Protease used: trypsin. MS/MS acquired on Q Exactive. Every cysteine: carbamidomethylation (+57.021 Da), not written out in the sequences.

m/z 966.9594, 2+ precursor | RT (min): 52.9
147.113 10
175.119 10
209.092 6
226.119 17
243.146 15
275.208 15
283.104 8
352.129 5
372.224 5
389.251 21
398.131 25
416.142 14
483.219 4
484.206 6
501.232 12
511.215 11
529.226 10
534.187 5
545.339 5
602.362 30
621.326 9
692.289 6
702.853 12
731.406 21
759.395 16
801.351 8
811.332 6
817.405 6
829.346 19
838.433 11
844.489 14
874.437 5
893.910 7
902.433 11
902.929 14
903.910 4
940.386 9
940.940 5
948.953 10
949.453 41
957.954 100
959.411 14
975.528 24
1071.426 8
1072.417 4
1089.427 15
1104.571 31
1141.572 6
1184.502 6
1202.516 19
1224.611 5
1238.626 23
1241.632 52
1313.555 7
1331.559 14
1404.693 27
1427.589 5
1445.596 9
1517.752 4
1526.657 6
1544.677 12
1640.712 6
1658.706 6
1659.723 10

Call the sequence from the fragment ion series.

The 2+ precursor ion, m/z 966.9594, has neutral mass 1931.904 Da.

The y series is read from the C-terminus and starts from water plus a proton (19.018):
y1 147.113: +128.095 = K
y2 275.208: +128.095 = K
y3 389.251: +114.043 = N
y(n) 545.339: +156.088 = possibly R, or G + V (order not shown)
y(n) 602.362: +57.023 = G
y(n) 731.406: +129.044 = E
y(n) 844.489: +113.083 = L/I
y(n) 975.528: +131.039 = M
y(n) 1104.571: +129.043 = E
y(n) 1241.632: +137.061 = H
y(n) 1404.693: +163.061 = Y
Delta mass, final y ion to intact peptide (MH+): 528.22 = a gap of unknown composition

b ions: N-terminus first, starting mass one proton (1.007):
b(n) 416.142: +415.135 = a gap of unknown composition
b(n) 529.226: +113.084 = L/I
b(n) 692.289: +163.063 = Y
b(n) 829.346: +137.057 = H
b(n) 1089.427: +260.081 = possibly E + M (order not shown)
b(n) 1202.516: +113.089 = L/I
b(n) 1331.559: +129.043 = E
b(n) 1445.596: +114.037 = perhaps N, or G + G
b(n) 1544.677: +99.081 = V
b(n) 1658.706: +114.029 = N
Step from the last b ion to MH+ less water: 256.19 = perhaps K + K

b 1445.596 plus y 545.339 differs from the neutral mass plus two protons by 57.02 = G

Result: <415.135>LYHEMLEGGVNKK, incomplete where a mass is shown. I and L are not distinguished.

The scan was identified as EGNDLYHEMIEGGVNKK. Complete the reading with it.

EGND weighs 415.134, for the gap of 415.135.
Whole peptide: calculated 1931.905 Da, measured 1931.904.

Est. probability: 99%
Explained peaks: y1 = 147.113 | internal NK = 243.146 | y2 = 275.208 | b3-H2O = 283.104 | y3-NH3 = 372.224 | y3 = 389.251 | b4-H2O = 398.131 | b4 = 416.142 | a5 = 501.232 | b5-H2O = 511.215 | b5 = 529.226 | y5 = 545.339 | y6 = 602.362 | y11(2+) = 621.326 | b6 = 692.289 | y12(2+) = 702.853 | y7 = 731.406 | y13(2+) = 759.395 | a7 = 801.351 | b7-H2O = 811.332 | b7 = 829.346 | y8 = 844.489 | b16(2+) = 893.910 | y16(2+) = 902.433 | y16(2+) iso1 = 902.929 | b8-H2O = 940.386 | p-H2O(2+) = 957.954 | y9 = 975.528 | b9-H2O = 1071.426 | b9 = 1089.427 | y10 = 1104.571 | b10-H2O = 1184.502 | b10 = 1202.516 | y11-NH3 = 1224.611 | y11 = 1241.632 | b11-H2O = 1313.555 | b11 = 1331.559 | y12 = 1404.693 | b13-H2O = 1427.589 | b13 = 1445.596 | b14-H2O = 1526.657 | b14 = 1544.677 | b15-H2O = 1640.712 | b15 = 1658.706 | b15 iso1 = 1659.723